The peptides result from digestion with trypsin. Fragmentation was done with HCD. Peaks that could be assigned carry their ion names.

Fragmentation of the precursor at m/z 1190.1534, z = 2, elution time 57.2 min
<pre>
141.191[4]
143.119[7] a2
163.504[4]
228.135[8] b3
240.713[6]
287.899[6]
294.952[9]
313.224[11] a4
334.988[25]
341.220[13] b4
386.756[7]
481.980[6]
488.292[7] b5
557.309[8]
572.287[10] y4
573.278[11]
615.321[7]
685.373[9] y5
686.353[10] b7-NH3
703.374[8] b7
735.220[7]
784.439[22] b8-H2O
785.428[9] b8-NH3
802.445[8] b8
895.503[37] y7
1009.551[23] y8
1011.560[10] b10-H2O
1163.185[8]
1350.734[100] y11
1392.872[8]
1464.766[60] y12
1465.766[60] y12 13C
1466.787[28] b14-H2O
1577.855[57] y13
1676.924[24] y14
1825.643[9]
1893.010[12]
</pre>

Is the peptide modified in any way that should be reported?
No modification to report.

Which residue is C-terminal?
Arginine, i.e. R.

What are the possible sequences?
AVGIFNTVINPMLNPIIYSFR (prob. 0.99)